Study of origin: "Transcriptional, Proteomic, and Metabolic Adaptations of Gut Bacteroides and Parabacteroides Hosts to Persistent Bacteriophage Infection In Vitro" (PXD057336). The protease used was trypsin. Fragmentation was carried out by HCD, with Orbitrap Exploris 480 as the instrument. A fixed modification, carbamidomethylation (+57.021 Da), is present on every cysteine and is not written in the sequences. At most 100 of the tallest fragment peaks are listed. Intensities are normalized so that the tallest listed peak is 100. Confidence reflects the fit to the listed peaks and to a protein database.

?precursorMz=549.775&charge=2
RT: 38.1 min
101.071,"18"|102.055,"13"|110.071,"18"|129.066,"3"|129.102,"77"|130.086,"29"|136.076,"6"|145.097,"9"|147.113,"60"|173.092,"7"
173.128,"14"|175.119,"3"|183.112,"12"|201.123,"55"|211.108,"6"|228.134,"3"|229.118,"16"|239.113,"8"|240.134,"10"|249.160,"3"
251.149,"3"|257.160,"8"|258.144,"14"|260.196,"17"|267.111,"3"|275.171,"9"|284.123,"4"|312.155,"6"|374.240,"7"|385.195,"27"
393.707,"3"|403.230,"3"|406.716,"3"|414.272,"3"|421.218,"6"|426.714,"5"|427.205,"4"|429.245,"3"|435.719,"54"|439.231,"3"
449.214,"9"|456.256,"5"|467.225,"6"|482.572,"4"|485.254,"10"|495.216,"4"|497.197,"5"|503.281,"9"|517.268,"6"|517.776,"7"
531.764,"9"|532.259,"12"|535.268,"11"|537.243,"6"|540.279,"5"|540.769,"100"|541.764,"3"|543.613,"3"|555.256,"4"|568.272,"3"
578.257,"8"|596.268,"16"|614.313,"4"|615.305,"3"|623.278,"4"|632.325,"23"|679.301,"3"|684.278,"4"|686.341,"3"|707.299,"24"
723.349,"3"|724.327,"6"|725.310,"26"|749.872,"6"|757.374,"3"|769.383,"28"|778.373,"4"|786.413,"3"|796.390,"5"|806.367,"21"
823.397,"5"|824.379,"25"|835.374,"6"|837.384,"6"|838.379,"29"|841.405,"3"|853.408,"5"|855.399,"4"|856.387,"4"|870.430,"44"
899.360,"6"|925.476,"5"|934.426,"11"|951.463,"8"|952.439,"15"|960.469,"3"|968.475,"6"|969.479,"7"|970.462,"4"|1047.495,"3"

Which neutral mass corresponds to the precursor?
Multiplying (m/z − 1.00728) by 2 gives a neutral mass of 1097.535 Da.

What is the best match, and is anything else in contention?
EVTHEEVQK (confidence 0.99)

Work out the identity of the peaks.
  540.769 precursor-H2O^2
  129.102 y1-H2O
  147.113 y1
  201.123 a2
  435.719 y7^2
  870.430 y7
  130.086 y1-NH3
  769.383 y6
  385.195 y6^2
  725.310 b6
  824.379 b7
  707.299 b6-H2O
  632.325 y5
  806.367 b7-H2O
  110.071 Imm-H
  101.071 Imm-Q
  229.118 b2
  596.268 b5
  952.439 b8
  258.144 y2-NH3
  102.055 a1
  934.426 b8-H2O
  485.254 y8^2
  275.171 y2
  503.281 y4
  449.214 b4-H2O
  578.257 b5-H2O
  239.113 internal TH
  257.160 y2-H2O
  374.240 y3
  211.108 b2-H2O
  467.225 b4
  312.155 b3-H2O
  497.197 internal THEE
  853.408 y7-NH3
  426.714 y7-H2O^2
  427.205 y7-NH3^2
  495.216 internal HEEV
  614.313 y5-H2O
  228.134 internal VQ
  439.231 a4
  568.272 a5

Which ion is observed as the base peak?
You are looking at precursor-H2O^2 at m/z 540.769, which corresponds to the whole peptide after loss of water.

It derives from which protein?
Purine nucleoside phosphorylase (HMPREF2531_05269, A0A139KND5, Bacteroides intestinalis), residues 241 to 249; the same sequence is also encoded elsewhere (other genes: 11).

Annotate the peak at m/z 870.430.
m/z 870.430 is y7: the last 7 residues (THEEVQK), charge 1+.

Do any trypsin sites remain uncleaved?
No site was missed.